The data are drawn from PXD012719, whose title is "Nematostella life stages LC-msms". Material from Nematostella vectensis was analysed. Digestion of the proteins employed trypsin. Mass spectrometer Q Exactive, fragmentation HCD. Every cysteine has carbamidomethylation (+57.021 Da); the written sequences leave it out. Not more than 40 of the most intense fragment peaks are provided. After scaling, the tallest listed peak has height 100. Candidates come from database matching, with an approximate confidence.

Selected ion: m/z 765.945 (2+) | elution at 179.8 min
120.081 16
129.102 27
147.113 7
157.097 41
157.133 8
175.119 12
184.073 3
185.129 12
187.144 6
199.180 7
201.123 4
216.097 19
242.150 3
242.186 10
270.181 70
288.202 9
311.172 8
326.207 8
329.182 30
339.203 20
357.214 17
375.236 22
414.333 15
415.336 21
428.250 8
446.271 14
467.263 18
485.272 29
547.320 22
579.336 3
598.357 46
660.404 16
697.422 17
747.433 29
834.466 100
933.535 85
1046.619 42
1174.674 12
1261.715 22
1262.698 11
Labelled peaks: y1 175.119 | y2 288.202 | y3 375.236 | y4 446.271 | y5 547.320 | y6 660.404 | y7 747.433 | y8 834.466 | y9 933.535 | y10 1046.619 | y11 1174.674 | y12 1261.715 | b1 157.097 | b2 270.181 | b3 357.214 | b4 485.272 | b5 598.357 | b6 697.422 | y11-NH3++ 579.336 | b3-H2O 339.203 | a1 129.102 | a2 242.186 | internal IS 201.123 | internal SQ 216.097 | internal QL 242.150 | internal ISQ-H2O 311.172 | internal ISQ 329.182 | internal SQLV 428.250
Proposed sequence: (carb)-LISQLVSSITASLR - very likely
Chemical formula: C66H119N19O22
Theoretical neutral mass: 1529.8777 Da
Bonds covered: 13 of 13
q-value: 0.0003
Observed mass: 1529.875 Da